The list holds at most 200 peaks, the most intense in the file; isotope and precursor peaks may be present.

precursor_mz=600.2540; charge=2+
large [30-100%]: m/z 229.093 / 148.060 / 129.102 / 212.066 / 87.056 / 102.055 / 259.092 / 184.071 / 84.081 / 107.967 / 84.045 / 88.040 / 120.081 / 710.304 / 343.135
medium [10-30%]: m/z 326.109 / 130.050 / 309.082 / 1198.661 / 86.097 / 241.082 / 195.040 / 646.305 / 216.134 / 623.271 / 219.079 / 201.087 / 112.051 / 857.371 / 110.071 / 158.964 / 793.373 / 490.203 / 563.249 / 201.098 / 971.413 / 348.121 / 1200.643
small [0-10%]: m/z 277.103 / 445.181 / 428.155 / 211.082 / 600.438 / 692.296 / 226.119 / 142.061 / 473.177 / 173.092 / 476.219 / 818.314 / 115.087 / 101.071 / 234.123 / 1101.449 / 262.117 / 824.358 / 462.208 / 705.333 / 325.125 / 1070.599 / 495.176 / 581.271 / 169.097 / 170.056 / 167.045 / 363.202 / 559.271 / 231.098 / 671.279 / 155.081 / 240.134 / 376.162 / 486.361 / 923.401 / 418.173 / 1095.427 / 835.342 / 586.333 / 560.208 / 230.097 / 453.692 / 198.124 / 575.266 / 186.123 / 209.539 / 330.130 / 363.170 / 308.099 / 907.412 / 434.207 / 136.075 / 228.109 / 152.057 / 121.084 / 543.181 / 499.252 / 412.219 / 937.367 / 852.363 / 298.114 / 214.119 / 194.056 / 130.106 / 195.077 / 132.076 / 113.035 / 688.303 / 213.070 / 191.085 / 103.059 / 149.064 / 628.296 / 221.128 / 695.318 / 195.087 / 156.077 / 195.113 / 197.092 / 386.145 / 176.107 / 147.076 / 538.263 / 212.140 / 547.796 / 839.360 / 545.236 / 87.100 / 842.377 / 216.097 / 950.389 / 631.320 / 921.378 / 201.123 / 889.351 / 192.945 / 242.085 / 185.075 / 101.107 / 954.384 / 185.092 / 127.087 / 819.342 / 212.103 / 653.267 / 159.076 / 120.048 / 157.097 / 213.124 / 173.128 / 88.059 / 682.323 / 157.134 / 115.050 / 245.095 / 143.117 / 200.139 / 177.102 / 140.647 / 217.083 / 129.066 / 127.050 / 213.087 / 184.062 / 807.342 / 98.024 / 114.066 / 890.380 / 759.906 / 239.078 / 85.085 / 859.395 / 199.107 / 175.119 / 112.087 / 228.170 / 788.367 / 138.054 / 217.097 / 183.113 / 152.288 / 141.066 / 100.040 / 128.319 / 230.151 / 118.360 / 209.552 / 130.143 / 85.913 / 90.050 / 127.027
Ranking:
1. NNNFSKM(ox)AEE (secure, 99%)
PTMs: oxidation on M7
Mass error: +0.8 ppm
Share of listed intensity explained: 58%
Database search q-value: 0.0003
Explained peaks: 148.060 (y1), 277.103 (y2), 495.176 (y4), 623.271 (y5), 710.304 (y6), 857.371 (y7), 971.413 (y8), 229.093 (b2), 343.135 (b3), 490.203 (b4), 705.333 (b6), 852.363 (b7), 923.401 (b8), 462.208 (b8 2+), 130.050 (y1-H2O), 259.092 (y2-H2O), 330.130 (y3-H2O), 559.271 (y5-CH4SO), 646.305 (y6-CH4SO), 692.296 (y6-H2O), 793.373 (y7-CH4SO), 839.360 (y7-H2O), 907.412 (y8-CH4SO), 954.384 (y8-NH3), 211.082 (b2-H2O), 212.066 (b2-NH3), 325.125 (b3-H2O), 326.109 (b3-NH3), 473.177 (b4-NH3), 560.208 (b5-NH3), 688.303 (b6-NH3), 788.367 (b7-CH4SO), 835.342 (b7-NH3), 418.173 (b7-NH3 2+), 453.692 (b8-NH3 2+), 87.056 (a1), 201.098 (a2), 173.092 (int AE-CO), 191.085 (int M(ox)A-CO), 198.124 (int SK-H2O), 201.087 (int AE), 216.134 (int SK), 219.079 (int M(ox)A), 234.123 (int NF-CO), 262.117 (int NF), 348.121 (int M(ox)AE), 363.170 (int SKM(ox)), 363.202 (int FSK), 376.162 (int NNF), 434.207 (int SKM(ox)A), 476.219 (int KM(ox)AE), 84.045 (imm(E-H2O)), 84.081 (imm(K-NH3)), 101.107 (imm(K)), 102.055 (imm(E)), 120.081 (imm(F)), 85.085 (imm(K-NH3) isotope), 88.059 (a1 isotope), 103.059 (imm(E) isotope), 121.084 (imm(F) isotope), 149.064 (y1 isotope), 213.070 (b2-NH3 isotope), 230.097 (b2 isotope)

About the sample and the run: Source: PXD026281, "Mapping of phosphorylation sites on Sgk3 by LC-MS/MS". Taxon: Homo sapiens. The sample: strain: HEK 293T cells (expression host); material: purified recombinant Sgk3 protein; extract: GluC digest. Proteins were cut into peptides with Glu-C. The instrument in this experiment was Q Exactive. The peak lists were processed by MaxQuant, which moves fragments of known charge to their 1+ m/z.